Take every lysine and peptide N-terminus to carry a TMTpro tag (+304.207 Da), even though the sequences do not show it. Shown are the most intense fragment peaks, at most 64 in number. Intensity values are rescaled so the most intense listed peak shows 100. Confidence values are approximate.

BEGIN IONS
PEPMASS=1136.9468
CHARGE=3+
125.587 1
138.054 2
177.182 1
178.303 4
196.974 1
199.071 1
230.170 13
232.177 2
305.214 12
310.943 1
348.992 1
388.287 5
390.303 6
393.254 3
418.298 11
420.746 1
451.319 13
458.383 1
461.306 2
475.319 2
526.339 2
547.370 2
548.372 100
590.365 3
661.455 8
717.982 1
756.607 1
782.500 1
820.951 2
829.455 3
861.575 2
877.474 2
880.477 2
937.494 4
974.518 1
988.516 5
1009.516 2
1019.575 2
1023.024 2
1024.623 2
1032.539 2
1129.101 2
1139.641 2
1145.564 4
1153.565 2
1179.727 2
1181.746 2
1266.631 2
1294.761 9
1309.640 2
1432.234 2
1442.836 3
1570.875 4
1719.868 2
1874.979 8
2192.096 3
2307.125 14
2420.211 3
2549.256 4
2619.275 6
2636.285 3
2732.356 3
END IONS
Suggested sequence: IGGSKQDFESTDTSEDIESLIPK (99%)
Modifications: only the fixed ones; Calculated mass: 3407.8129 Da; Error: +1.6 ppm; Bond coverage: 13 of 22; From protein: Protein POF1B (Pof1b, Q8K4L4); Observed mass: 3407.819 Da; Residues the ladder does not order: G3-K5, F8-E9, T11-D12, T13-D16, I17-E18, S19-L20
Labelled peaks: y1 (451.319) | y2 (548.372) | y3 (661.455) | y5 (861.575) | b1 (418.298) | b2 (475.319) | b5(2+) (526.339) | b6 (1179.727) | b6(2+) (590.365) | b7 (1294.761) | b9 (1570.875) | b10(2+) (829.455) | b12(2+) (937.494) | b16(2+) (1153.565) | b14-NH3(2+) (1023.024) | b19-NH3(2+) (1309.640) | a1 (390.303) | tag ion (305.214)

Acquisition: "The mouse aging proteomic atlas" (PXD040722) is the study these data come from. Sample: Mus musculus. Sample conditions: strain: C57BL/6J; genotype: wild type; mixed in run: ages 6, 15, 24 and 30 months. The proteins were cleaved with trypsin. Instrument of acquisition: Orbitrap Fusion Lumos.